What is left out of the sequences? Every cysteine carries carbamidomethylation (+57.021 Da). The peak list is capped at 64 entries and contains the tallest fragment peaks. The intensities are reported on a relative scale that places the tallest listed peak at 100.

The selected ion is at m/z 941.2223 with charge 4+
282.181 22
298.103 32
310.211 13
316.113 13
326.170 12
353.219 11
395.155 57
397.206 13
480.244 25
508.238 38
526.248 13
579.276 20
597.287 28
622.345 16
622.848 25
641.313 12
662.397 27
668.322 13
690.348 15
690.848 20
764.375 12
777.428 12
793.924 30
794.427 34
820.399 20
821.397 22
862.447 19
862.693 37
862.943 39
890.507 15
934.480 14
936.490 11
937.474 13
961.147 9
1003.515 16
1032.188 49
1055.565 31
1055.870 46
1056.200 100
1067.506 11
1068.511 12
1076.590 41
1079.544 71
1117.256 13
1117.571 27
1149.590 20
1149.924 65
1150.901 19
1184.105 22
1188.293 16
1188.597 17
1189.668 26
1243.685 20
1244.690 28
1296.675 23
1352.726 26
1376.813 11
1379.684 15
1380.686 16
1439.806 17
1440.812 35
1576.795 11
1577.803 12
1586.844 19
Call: EADPLAASEASQPKPCPPEVTPHYIWIDFLVQR
Reliability: high, 99%
Close rivals: n/a
Modified residues: only the fixed ones
Explained intensity: 68%
Bond coverage: 16 of 32
Precursor neutral mass: 3760.860 Da
Residues whose order the peaks leave open: E1-D3, S8-A10, S11-Q12, P13-K14, P15-C16, P17-T21, P22-H23, F29-R33
Peaks accounted for:
ion	m/z
internal PLA	282.18
b3-H2O+	298.10
b3+	316.11
internal DPL	326.17
internal PLAA	353.22
b4-H2O+	395.16
internal ADPL	397.21
b5-H2O+	508.24
b5+	526.25
b6-H2O+	579.28
b6+	597.29
y5+	662.40
b7+	668.32
y6+	777.43
y12++	793.92
y12++ isotope	794.43
y30++++	862.45
y30++++ isotope	862.69
y30++++ 2nd isotope	862.94
y7+	890.51
y23+++	936.49
y26+++	1032.19
y17++	1055.57
y27+++	1055.87
y27+++ isotope	1056.20
y8+	1076.59
y28+++	1079.54
y29+++	1117.26
y30+++	1149.59
y30+++ isotope	1149.92
y19++	1184.11
y9+	1189.67
y21++	1296.68
y10+	1352.73
y12+	1586.84

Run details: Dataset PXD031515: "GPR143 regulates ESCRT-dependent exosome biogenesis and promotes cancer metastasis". Organism of origin: Homo sapiens. Instrument of acquisition: Q Exactive.